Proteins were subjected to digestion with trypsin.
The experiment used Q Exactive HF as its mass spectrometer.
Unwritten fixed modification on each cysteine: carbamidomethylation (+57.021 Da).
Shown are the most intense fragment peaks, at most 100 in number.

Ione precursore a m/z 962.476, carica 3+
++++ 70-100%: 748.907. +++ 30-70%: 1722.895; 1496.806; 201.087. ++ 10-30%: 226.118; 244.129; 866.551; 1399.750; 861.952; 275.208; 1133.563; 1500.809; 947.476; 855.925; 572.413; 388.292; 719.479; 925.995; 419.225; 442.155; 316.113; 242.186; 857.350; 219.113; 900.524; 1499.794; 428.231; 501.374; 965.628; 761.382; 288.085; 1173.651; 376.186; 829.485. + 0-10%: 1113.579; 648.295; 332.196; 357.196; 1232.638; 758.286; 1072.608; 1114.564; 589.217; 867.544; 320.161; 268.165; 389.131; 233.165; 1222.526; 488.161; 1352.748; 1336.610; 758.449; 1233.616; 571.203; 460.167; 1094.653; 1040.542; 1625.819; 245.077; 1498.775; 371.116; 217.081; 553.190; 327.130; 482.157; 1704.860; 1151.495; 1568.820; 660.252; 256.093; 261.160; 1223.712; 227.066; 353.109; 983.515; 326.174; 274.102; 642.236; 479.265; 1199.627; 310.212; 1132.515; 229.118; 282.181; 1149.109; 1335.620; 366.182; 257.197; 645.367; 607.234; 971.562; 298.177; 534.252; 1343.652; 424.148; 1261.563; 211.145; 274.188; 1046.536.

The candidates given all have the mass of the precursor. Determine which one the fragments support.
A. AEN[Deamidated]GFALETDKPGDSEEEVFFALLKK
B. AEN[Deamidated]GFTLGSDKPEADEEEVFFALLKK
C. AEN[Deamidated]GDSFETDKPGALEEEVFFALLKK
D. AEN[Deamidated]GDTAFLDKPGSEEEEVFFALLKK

Pick D, AEN[Deamidated]GDTAFLDKPGSEEEEVFFALLKK. For the b and y ions, the match counts are 12 for A, 12 for B, 14 for C and 24 for D.

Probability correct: 99%
Fragment matches:
201.087,b2
256.093,int GDT-H2O
257.197,y2-H2O
274.102,int GDT
275.208,y2
288.085,int N[Deamidated]GD
316.113,b3
320.161,int TAF
332.196,int AFL
366.182,int FFA
376.186,int FLD
388.292,y3
389.131,int N[Deamidated]GDT
460.167,a5
479.265,int FFAL
488.161,b5
501.374,y4
571.203,b6-H2O
572.413,y5
589.217,b6
642.236,b7-H2O
660.252,b7
719.479,y6
861.952,y15++
866.551,y7
925.995,y16++
965.628,y8
983.515,y17++
1094.653,y9
1113.579,y19++
1149.109,y20++
1199.627,y21++
1223.712,y10
1352.748,y11
1568.820,y13
1625.819,y14
1704.860,y15-H2O
1722.895,y15